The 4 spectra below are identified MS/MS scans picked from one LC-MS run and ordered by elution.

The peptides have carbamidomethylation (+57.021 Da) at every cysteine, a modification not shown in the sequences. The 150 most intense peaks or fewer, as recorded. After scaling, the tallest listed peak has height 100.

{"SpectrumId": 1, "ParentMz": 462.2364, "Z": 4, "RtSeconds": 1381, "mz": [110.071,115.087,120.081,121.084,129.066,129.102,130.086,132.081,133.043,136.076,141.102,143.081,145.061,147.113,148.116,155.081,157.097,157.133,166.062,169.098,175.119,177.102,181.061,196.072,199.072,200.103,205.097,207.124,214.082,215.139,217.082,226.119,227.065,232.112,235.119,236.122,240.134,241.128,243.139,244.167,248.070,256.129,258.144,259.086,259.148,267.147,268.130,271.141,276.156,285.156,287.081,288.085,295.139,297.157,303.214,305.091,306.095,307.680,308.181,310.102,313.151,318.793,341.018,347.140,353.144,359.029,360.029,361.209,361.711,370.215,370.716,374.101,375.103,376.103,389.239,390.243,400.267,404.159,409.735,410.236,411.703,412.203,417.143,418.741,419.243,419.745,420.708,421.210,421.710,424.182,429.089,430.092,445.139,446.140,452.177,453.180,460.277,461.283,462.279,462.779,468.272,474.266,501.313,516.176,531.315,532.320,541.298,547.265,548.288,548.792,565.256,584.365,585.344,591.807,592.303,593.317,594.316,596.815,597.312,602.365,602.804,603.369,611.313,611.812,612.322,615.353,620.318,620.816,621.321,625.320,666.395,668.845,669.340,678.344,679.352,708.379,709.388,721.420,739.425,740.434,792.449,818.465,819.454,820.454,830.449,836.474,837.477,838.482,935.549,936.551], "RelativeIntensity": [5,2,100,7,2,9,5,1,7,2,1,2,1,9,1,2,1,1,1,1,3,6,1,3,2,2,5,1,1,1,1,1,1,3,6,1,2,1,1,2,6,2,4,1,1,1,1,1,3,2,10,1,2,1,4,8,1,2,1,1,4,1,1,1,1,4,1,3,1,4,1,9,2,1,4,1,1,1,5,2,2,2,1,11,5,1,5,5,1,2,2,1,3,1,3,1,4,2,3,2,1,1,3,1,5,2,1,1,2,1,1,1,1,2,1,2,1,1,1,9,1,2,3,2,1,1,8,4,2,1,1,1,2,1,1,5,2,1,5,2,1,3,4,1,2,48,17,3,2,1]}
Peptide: GAAAAAPSGPGAHGGGGALDKR (confidence 90%)
Mass error: -4.1 ppm; Cleavages seen: 11 of 21; Order not shown by the fragments: G1-A2, A5-P7, G11-H13, A18-D20
Interpreted peaks:
ion	m/z
imm(H)	110.071
b2	129.066
y1	175.119
b3	200.103
b4	271.141
y2	303.214
y12 2+	548.288
y12 2+ M+1	548.792
y5-NH3	585.344
y13 2+	596.815
y13 2+ M+1	597.312
y5	602.365
y5 M+1	603.369
y14 2+	625.320
y15 2+	668.845
y9	830.449

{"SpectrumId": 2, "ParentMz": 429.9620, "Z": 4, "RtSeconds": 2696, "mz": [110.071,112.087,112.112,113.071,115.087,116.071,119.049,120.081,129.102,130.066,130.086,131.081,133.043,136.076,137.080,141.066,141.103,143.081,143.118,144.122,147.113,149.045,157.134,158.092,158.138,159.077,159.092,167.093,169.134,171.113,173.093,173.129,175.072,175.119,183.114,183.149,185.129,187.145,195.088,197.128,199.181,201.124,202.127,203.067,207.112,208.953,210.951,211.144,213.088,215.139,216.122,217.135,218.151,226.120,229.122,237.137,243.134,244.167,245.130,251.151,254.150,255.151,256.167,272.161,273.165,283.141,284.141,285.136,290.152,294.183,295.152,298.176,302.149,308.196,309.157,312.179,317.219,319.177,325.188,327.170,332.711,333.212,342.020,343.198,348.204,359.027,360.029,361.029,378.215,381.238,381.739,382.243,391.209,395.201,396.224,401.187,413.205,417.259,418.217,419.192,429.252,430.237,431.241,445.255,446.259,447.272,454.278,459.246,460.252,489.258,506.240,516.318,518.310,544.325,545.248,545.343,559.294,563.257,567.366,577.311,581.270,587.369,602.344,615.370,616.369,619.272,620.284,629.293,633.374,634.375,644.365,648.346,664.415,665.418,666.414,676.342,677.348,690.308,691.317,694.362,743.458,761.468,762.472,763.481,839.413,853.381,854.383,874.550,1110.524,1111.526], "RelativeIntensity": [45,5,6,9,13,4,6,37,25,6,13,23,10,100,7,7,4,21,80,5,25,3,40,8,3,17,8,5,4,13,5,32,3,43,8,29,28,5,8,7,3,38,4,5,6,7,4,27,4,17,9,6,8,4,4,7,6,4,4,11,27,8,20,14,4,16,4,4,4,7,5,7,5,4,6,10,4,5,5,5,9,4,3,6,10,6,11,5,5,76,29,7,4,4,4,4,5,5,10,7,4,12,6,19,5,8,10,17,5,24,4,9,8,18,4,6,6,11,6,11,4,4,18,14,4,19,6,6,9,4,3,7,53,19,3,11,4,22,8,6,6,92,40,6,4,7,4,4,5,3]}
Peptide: GLELGHSGLYACFHR (confidence 99%)
Mass error: -0.8 ppm; Cleavages seen: 9 of 14; Order not shown by the fragments: G1-L2, E3-H6, G8-L9
Interpreted peaks:
ion	m/z
imm(H)	110.071
imm(R-NH3)	112.087
imm(F)	120.081
imm(C(cam))	133.043
imm(Y)	136.076
imm(Y) M+1	137.080
a2	143.118
a2 M+1	144.122
y1-NH3	158.092
b2	171.113
y1	175.119
a3	272.161
a3 M+1	273.165
y6 3+	285.136
y2-NH3	295.152
y2	312.179
y3	459.246
y3 M+1	460.252
y4	619.272
b7-H2O	676.342
b7-H2O M+1	677.348
y5	690.308
y5 M+1	691.317
b7	694.362
y6	853.381
y6 M+1	854.383
y9	1110.524
y9 M+1	1111.526
Another precursor seems to contribute: ASLAALPPLHVAK, 3+, precursor 429.93. Ions: y1 147.113, b2 159.077, y2 218.151, y3 317.219, b4 343.198, y4 454.278, y5 567.366, y6 664.415, y7 761.468, y8 874.550

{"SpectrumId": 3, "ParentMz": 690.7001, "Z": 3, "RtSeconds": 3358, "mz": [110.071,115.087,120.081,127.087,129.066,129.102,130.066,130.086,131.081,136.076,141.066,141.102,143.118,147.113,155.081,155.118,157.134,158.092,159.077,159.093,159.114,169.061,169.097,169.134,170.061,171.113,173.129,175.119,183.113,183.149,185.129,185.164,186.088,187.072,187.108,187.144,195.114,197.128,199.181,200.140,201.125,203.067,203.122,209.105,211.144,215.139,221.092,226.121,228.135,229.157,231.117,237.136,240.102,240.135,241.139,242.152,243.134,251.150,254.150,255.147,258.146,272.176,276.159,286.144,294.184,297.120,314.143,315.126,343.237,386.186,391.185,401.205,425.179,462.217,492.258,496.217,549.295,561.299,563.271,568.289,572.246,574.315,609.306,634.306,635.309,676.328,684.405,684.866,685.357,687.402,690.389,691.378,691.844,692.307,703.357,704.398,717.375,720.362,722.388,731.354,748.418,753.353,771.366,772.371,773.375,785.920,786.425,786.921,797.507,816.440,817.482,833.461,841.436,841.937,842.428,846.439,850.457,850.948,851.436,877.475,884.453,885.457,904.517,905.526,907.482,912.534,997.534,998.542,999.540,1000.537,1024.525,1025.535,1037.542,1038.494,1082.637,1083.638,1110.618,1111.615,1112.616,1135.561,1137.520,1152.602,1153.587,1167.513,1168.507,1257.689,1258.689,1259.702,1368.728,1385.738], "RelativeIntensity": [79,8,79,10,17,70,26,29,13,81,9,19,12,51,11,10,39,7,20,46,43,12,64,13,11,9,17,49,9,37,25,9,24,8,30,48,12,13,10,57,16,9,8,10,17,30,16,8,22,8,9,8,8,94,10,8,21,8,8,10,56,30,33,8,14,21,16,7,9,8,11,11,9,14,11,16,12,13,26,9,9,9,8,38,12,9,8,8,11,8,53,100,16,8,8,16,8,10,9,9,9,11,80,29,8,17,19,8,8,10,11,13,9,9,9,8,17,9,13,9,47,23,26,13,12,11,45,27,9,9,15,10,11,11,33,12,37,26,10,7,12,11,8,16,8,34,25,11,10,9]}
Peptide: VSALEGQQFLLIHATADEK (confidence 99%)
Mass error: -0.4 ppm; Cleavages seen: 15 of 18; Order not shown by the fragments: V1-S2, L4-E5, G6-Q7
Interpreted peaks:
ion	m/z
imm(H)	110.071
imm(F)	120.081
y1-H2O	129.102
y2-NH3 2+	130.066
y1-NH3	130.086
SA-CO internal	131.081
SA-H2O internal	141.066
y1	147.113
AL-CO internal	157.134
GQ-CO internal	158.092
SA internal	159.077
a2	159.114
EG-H2O internal	169.061
b2-H2O	169.097
AL internal	185.129
GQ internal	186.088
EG internal	187.072
b2	187.108
HA internal	209.105
LE-CO internal	215.139
b3-H2O	240.135
b3-H2O M+1	241.139
LE internal	243.134
IH internal	251.150
b3	258.146
y2	276.159
y7 2+	386.186
y3	391.185
SALE internal	401.205
y4	462.217
y5	563.271
y6	634.306
y6 M+1	635.309
y12-NH3 2+	684.866
b7	685.357
y7-H2O	753.353
y7	771.366
y7 M+1	772.371
y7 M+2	773.375
y14 2+	785.920
y14 2+ M+1	786.425
y14 2+ M+2	786.921
y15-H2O 2+	841.436
y15-H2O 2+ M+1	841.937
y8	884.453
y8 M+1	885.457
y9	997.534
y9 M+1	998.542
y9 M+2	999.540
y9 M+3	1000.537
y10	1110.618
y10 M+1	1111.615
y10 M+2	1112.616
y11	1257.689
y11 M+1	1258.689
y11 M+2	1259.702
y12-NH3	1368.728
y12	1385.738

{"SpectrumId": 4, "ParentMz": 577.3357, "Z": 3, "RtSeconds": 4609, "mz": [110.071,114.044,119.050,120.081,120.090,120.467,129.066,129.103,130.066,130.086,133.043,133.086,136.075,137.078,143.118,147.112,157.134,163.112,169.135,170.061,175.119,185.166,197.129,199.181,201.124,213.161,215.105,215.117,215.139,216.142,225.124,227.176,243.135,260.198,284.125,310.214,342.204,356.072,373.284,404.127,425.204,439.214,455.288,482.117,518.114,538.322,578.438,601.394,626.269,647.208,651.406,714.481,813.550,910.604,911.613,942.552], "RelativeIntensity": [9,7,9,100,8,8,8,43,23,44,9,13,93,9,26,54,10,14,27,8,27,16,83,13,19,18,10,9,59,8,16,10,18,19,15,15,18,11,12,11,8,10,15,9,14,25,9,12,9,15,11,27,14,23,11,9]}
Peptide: EIVDSYLPVILDLIK (confidence 99%)
Mass error: -3.5 ppm; Cleavages seen: 9 of 14; Order not shown by the fragments: E1-I2, D4-L7, L11-D12
Interpreted peaks:
ion	m/z
y1-H2O	129.103
y1-NH3	130.086
imm(Y)	136.075
imm(Y) M+1	137.078
y1	147.112
a2	215.139
a2 M+1	216.142
b2-H2O	225.124
b2	243.135
y2	260.198
LPV internal	310.214
b3	342.204
y3	373.284
ILDL internal	455.288
y5	601.394
y6	714.481
y7	813.550
y8	910.604
y8 M+1	911.613

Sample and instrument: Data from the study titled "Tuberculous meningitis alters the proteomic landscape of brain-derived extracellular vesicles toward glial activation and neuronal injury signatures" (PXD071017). Taxon: Oryctolagus cuniculus. The sample: material: brain-derived extracellular vesicles. Digestion was done with trypsin. Which instrument? Orbitrap Exploris 240.